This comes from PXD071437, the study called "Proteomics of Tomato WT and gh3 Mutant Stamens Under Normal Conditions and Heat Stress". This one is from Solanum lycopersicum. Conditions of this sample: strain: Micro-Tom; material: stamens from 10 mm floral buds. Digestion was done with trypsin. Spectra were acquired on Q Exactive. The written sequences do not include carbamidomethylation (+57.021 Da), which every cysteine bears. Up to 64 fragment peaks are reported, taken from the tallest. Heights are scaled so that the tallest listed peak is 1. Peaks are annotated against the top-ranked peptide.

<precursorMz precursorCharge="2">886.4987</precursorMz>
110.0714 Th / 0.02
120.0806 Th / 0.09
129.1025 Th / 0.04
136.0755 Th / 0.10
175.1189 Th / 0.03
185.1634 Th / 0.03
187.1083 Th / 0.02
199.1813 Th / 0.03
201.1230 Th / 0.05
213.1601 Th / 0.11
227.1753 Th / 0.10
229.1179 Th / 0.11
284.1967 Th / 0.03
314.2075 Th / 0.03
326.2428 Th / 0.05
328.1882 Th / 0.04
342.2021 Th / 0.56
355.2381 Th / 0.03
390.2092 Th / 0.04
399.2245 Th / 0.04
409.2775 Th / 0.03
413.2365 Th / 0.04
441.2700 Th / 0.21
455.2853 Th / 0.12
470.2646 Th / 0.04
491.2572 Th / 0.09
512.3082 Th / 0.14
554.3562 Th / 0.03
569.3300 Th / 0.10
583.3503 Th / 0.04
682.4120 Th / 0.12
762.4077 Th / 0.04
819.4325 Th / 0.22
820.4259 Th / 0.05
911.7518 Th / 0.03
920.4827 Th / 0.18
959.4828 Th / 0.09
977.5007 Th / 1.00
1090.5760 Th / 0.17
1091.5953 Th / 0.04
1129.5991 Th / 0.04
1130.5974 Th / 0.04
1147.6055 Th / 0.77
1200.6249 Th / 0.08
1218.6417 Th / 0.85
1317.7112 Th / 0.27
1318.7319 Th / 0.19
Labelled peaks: y1 = 175.1189, y4 = 390.2092, y5 = 491.2572, y8 = 762.4077, y9 = 819.4325, y10 = 920.4827, y11 = 977.5007, y12 = 1090.5760, y13 = 1147.6055, y14 = 1218.6417, y15 = 1317.7112, b2 = 229.1179, b3 = 342.2021, b4 = 455.2853, b5 = 554.3562, b7 = 682.4120, y11-H2O = 959.4828, y13-H2O = 1129.5991, y14-H2O = 1200.6249, a2 = 201.1230, a3 = 314.2075, int. LV-CO = 185.1634, int. IL-CO = 199.1813, int. LV = 213.1601, int. IL = 227.1753, int. LVA = 284.1967, int. ILV = 326.2428, int. DILV = 441.2700, y13-H2O isotope = 1130.5974
First choice: IDILVAGIGTGGTITGTGR - 0.99
Elemental formula: C76H134N22O26; Calculated mass: 1770.9840 Da; Precursor mass error: -0.6 ppm; Matched intensity: 84%; Bonds covered: 13 of 18; Taxon: Solanum lycopersicum; Measured neutral mass: 1770.983 Da; Order not shown by the fragments: I1-D2, G12-I14, G16-G18